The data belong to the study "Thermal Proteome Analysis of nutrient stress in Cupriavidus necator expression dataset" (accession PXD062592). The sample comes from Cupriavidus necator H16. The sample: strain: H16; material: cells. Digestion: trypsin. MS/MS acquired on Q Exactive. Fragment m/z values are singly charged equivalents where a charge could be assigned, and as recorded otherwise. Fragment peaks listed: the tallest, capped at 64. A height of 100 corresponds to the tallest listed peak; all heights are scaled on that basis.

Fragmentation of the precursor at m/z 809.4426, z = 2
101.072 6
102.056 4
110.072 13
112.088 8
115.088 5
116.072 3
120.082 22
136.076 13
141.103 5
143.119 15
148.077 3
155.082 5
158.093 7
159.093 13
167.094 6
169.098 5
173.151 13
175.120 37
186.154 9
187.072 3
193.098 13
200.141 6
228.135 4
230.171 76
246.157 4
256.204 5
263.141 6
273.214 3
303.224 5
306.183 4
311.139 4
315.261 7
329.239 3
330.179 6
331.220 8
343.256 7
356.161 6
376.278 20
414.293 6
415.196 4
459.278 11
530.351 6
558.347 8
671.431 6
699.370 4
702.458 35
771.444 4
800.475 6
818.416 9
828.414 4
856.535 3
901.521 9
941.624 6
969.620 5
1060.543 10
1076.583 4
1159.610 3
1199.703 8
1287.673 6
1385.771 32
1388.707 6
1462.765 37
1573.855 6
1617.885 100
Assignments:
175.120 y1
818.416 y7
1060.543 y9
1159.610 y10
1287.673 y11
331.220 b1
459.278 b2
558.347 b3
671.431 b4
800.475 b5
901.521 b6
158.093 y1-NH3
415.196 y4-NH3
303.224 a1
530.351 a3
1617.885 precursor
228.135 internal-VAG
101.072 Q immonium
102.056 E immonium
112.088 R-NH3 immonium
159.093 W immonium
230.171 tag ion
Leading candidate: [+229.1629]-TQVLETWVAGER (prob. 99%)
Mods: a TMT 6/10/11-plex tag on the N-terminus
Error: -1.2 ppm
Explained intensity: 48%
Neutral mass: 1616.871 Da